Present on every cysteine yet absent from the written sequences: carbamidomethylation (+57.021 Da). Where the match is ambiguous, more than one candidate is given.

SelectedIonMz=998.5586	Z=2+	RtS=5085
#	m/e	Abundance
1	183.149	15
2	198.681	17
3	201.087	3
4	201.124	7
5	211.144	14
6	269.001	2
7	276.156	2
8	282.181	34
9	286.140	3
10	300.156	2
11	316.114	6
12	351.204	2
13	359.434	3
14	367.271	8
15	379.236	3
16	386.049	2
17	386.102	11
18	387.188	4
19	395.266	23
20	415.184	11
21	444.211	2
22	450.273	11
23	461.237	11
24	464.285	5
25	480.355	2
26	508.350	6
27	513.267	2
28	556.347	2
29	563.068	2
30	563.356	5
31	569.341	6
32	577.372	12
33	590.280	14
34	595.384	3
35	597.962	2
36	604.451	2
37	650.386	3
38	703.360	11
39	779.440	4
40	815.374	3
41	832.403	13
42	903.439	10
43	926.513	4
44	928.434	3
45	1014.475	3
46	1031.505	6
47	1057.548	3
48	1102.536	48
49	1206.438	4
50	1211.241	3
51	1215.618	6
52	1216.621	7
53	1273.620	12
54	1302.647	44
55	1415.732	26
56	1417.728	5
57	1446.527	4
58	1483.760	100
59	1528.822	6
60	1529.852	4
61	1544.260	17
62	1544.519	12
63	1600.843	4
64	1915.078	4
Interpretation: SVPIALLSIAQAEIENAEK (secure)
Mods: none | Chemical formula: C88H150N22O30 | Matched intensity: 47% | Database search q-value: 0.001 | Measured neutral mass: 1995.103 Da | Cleavage: one end was not made by the enzyme | Stretches of unproven order: S1-A5, N16-A17, E18-K19
Marked peaks: 1102.536 -> y10, 1302.647 -> y12, 282.181 -> int PIA, 1415.732 -> y13, 395.266 -> int PIAL, 590.280 -> y5, 832.403 -> y7, 450.273 -> b5-H2O, 703.360 -> y6, 461.237 -> y4, 903.439 -> y8, 1216.621 -> y11 13C, 1215.618 -> y11, 1031.505 -> y9, 508.350 -> int PIALL, 1528.822 -> y14, 563.356 -> b6-H2O, 595.384 -> int PIALLS, 1014.475 -> y9-NH3, 815.374 -> y7-NH3, 379.236 -> b4-H2O, 444.211 -> y4-NH3, 276.156 -> y2

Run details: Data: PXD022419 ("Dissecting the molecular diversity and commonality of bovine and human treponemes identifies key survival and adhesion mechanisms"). Recorded for this sample: organism: Treponema phagedenis; material: cell pellet. The protease here was trypsin. What were the spectra measured on? Q Exactive.